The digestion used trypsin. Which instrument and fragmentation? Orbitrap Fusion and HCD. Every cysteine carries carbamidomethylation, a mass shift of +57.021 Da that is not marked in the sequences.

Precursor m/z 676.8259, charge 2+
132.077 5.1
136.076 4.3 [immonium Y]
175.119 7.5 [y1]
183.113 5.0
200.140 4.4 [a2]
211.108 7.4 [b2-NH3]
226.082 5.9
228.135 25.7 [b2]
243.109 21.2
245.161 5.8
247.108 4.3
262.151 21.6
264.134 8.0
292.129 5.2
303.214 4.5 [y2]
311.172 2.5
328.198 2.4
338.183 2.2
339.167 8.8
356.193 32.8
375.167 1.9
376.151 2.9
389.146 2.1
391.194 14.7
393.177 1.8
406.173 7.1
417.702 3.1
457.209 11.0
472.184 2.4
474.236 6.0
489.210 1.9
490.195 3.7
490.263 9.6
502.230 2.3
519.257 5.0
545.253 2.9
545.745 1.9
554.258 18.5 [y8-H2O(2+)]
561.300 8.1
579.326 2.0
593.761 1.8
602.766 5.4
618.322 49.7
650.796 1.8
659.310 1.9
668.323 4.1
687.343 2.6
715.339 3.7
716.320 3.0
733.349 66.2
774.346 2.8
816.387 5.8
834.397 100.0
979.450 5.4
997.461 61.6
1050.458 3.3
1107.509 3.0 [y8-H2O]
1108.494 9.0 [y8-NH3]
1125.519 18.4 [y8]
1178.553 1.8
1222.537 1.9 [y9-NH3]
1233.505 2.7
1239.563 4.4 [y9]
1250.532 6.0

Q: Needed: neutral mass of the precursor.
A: The expression (m/z − 1.00728) × 2 evaluates to 1351.637 Da.

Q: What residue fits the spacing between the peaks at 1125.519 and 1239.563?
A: The gap equals 114.044 and corresponds to asparagine (N), which has a residue mass of 114.043.

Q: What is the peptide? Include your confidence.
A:
1) LNHVM(ox)YEM(ox)KR (0.98)
Likely interfering peptide: INQYTNGAVESR (2+, m/z 676.33): 262.151 y2, 356.193 b3, 391.194 y3, 490.263 y4, 519.257 b4, 561.300 y5, 618.322 y6